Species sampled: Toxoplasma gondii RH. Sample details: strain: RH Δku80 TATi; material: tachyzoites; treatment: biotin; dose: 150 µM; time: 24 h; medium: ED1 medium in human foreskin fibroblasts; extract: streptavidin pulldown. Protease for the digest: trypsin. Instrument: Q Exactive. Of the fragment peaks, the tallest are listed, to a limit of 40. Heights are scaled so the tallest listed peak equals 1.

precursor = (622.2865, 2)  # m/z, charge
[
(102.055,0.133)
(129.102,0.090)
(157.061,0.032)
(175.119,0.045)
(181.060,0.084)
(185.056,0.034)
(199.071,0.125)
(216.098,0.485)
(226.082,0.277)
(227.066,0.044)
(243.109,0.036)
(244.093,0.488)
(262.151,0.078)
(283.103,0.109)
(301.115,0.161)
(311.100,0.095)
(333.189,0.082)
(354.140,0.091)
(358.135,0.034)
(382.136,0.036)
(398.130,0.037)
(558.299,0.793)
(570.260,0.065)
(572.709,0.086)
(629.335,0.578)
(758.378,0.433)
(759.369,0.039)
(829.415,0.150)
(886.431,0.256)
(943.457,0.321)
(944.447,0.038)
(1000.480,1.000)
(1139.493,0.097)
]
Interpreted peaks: 175.12 [y1]; 262.15 [y2]; 333.19 [y3]; 558.30 [y5]; 629.34 [y6]; 758.38 [y7]; 829.42 [y8]; 886.43 [y9]; 943.46 [y10]; 1000.48 [y11]; 244.09 [b2]; 301.12 [b3]; 358.14 [b4]; 226.08 [b2-H2O]; 227.07 [b2-NH3]; 283.10 [b3-H2O]; 398.13 [b5-NH3]; 216.10 [a2]; 243.11 [internal GGGA]; 102.06 [immonium E]
Proposed sequence: NEGGGAEAPQASR (very high, 99%)
Molecular formula: C48H78N18O21
Error: -0.4 ppm
Intensity explained: 86%
Protein match: Putative activating signal cointegrator 1 complex subunit 3 family 1 ASCC3L1 (BN1205_063760, A0A125YK31)
Protein positions: 439-451